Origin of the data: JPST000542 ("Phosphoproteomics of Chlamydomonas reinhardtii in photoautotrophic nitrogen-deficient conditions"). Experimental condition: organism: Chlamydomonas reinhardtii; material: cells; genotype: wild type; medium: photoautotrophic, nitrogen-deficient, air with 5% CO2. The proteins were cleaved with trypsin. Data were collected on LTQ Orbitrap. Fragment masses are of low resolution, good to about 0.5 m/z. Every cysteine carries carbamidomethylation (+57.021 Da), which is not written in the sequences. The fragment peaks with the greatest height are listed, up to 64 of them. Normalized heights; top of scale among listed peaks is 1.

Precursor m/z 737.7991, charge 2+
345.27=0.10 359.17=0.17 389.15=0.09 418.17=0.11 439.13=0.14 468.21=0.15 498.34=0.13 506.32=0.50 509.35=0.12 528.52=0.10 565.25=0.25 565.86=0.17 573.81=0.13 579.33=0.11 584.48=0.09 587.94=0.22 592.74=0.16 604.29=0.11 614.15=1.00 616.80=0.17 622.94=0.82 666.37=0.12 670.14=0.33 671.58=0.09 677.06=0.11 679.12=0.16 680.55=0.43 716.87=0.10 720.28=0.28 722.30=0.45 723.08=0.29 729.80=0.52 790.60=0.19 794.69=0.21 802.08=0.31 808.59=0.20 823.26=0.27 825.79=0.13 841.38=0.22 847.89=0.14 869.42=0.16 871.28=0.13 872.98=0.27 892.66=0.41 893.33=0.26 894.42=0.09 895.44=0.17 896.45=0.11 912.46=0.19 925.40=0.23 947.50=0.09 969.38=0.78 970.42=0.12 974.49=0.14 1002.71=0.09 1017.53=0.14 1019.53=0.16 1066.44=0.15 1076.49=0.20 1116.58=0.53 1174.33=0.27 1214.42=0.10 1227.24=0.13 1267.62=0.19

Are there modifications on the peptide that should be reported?
Yes, record phosphorylation on S10.

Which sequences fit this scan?
1. MVQFGAEDES(+79.97)PGK: 99%

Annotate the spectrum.
b3 = 359.17, y4 = 468.21, b4 = 506.32, y11(2+) = 622.94, y7 = 841.38, y8 = 912.46, y9 = 969.38, y9 isotope = 970.42, b10-98 = 1076.49, y10 = 1116.58

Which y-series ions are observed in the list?
y4, y7, y8, y9, y10 and y11.

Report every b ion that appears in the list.
b3 and b4.

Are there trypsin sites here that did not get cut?
Zero.

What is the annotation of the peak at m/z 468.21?
At m/z 468.21: y4, corresponding to the last 4 residues (SPGK), charge 1+.